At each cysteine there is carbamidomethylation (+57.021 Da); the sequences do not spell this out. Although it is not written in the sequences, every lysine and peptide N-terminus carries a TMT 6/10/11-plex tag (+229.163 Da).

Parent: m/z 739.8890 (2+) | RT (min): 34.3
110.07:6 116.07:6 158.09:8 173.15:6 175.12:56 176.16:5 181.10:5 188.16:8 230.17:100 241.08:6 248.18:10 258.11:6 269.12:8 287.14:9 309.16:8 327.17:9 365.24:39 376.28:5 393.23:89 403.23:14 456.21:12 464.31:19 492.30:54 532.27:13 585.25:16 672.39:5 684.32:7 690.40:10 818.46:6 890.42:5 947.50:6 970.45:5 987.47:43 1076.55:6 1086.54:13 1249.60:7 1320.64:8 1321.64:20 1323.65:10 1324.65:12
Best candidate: YVPTQEEVER (0.99)
Modified residues: only the fixed ones; Chemical formula: C62[13C]4H104N15[15N]O22; Calculated mass: 1477.7616 Da; Error: +1.3 ppm; Bonds covered: 8 of 9; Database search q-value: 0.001; Measured neutral mass: 1477.763 Da; Order not shown by the fragments: V8-E9
Peaks accounted for: 230.17 cleaved tag | 393.23 b1 | 175.12 y1 | 492.30 b2 | 987.47 y8 | 365.24 a1 | 464.31 a2 | 585.25 PTQEE internal | 403.23 y3 | 1086.54 y9 | 532.27 y4 | 456.21 PTQE internal | 690.40 b4 | 327.17 PTQ internal | 287.14 y2-NH3 | 309.16 PTQ-H2O internal | 158.09 y1-NH3 | 684.32 PTQEEV internal | 1076.55 b7 | 258.11 QE internal | 947.50 b6 | 818.46 b5 | 970.45 y8-NH3 | 672.39 b4-H2O | 890.42 y7

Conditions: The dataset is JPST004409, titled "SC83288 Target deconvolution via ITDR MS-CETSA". Sampled organism(s): Plasmodium falciparum. Recorded for this sample: run type: fraction series; material: live cells; treatment: SC83288 dose series and vehicle (DMSO); thermal challenge temperature: 37 °C; TMT channels: 10-point SC83288 concentration range and DMSO; fraction: 8. Protease for the digest: trypsin. Instrument = Q Exactive; fragmentation = HCD.